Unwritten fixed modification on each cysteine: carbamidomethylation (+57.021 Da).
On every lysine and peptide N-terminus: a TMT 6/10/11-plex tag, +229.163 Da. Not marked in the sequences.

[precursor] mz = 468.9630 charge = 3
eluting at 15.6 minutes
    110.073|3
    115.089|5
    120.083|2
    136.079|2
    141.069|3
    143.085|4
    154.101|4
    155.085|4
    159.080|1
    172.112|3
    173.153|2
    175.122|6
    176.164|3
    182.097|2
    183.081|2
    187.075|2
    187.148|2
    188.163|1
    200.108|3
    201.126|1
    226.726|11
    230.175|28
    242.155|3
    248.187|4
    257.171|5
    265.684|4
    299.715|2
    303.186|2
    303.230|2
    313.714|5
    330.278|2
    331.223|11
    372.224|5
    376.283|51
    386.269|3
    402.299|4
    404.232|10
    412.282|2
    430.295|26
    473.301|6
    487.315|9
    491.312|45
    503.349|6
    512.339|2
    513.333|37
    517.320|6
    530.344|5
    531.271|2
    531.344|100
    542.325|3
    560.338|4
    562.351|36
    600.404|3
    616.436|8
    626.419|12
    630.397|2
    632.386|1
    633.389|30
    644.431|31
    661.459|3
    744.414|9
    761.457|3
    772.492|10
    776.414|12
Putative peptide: TVTIQAADK
Match probability: 99%
Alternatives: n/a
Modifications: only the fixed ones | Error: +20.0 ppm | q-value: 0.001 | From protein: Large ribosomal subunit protein eL28z (RPL28A, O82204) | Protein positions: 56-64 | Taxon: Arabidopsis thaliana | Precursor neutral mass: 1403.867 Da | Stretches of unproven order: none
Assigned peaks:
    110.073|3 unassigned
    115.089|5 internal AA-28
    120.083|2 unassigned
    136.079|2 unassigned
    141.069|3 unassigned
    143.085|4 internal AA
    154.101|4 unassigned
    155.085|4 unassigned
    159.080|1 internal AD-28
    172.112|3 internal QA-28
    173.153|2 unassigned
    175.122|6 unassigned
    176.164|3 unassigned
    182.097|2 unassigned
    183.081|2 unassigned
    187.075|2 internal AD
    187.148|2 unassigned
    188.163|1 unassigned
    200.108|3 internal QA
    201.126|1 internal VT
    226.726|11 unassigned
    230.175|28 intact tag
    242.155|3 internal IQ
    248.187|4 unassigned
    257.171|5 unassigned
    265.684|4 unassigned
    299.715|2 unassigned
    303.186|2 unassigned
    303.230|2 a1
    313.714|5 unassigned
    330.278|2 unassigned
    331.223|11 b1
    372.224|5 y5-18(2+)
    376.283|51 y1
    386.269|3 unassigned
    402.299|4 a2
    404.232|10 unassigned
    412.282|2 b2-18
    430.295|26 b2
    473.301|6 y2-18
    487.315|9 unassigned
    491.312|45 y2
    503.349|6 a3
    512.339|2 unassigned
    513.333|37 b3-18
    517.320|6 unassigned
    530.344|5 unassigned
    531.271|2 unassigned
    531.344|100 b3
    542.325|3 unassigned
    560.338|4 unassigned
    562.351|36 y3
    600.404|3 unassigned
    616.436|8 a4
    626.419|12 b4-18
    630.397|2 unassigned
    632.386|1 unassigned
    633.389|30 y4
    644.431|31 b4
    661.459|3 unassigned
    744.414|9 unassigned
    761.457|3 y5
    772.492|10 b5
    776.414|12 unassigned

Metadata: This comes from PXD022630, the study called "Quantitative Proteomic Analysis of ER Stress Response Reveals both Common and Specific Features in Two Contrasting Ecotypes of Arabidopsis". The biological source of the sample is Arabidopsis thaliana. Experimental condition: material: whole seedlings. The peptides result from digestion with trypsin. How were the spectra acquired? On Q Exactive, using HCD.